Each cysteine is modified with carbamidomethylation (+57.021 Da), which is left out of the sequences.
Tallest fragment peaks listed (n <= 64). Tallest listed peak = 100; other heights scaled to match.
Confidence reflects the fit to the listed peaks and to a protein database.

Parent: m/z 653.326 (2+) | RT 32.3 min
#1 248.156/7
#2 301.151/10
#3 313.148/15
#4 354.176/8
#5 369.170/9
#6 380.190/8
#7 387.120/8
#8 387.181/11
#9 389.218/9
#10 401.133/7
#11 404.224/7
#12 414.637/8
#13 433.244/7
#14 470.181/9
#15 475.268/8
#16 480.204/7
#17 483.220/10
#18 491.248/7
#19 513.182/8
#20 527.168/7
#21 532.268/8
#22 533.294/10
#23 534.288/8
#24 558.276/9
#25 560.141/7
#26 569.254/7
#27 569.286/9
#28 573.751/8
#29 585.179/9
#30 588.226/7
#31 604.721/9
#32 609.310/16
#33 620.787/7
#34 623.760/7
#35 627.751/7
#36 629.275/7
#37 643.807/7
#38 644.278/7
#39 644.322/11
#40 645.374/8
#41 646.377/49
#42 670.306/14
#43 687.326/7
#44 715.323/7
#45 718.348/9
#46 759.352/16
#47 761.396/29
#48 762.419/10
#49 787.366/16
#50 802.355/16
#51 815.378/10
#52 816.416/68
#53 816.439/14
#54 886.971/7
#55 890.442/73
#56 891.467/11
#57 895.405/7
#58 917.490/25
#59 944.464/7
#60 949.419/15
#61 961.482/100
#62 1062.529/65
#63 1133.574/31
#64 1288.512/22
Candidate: ATATAEDITGEVK (very high)
Modified residues: none
Calculated monoisotopic mass: 1304.6460 Da
Share of listed intensity explained: 40%
Bonds covered: 7 of 12
Protein match: NAD(P)H quinone dehydrogenase 1 (LOC116058759, A0A8D0CMQ0)
Protein positions: 49-61
Marked peaks: 533.294 [y5] | 646.377 [y6] | 761.396 [y7] | 890.442 [y8] | 961.482 [y9] | 1062.529 [y10] | 1133.574 [y11] | 944.464 [y9-NH3] | 558.276 [y11-H2O^2] | 644.322 [precursor-H2O^2]

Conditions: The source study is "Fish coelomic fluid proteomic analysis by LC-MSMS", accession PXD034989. The proteins had been digested by trypsin. Measured on timsTOF Pro.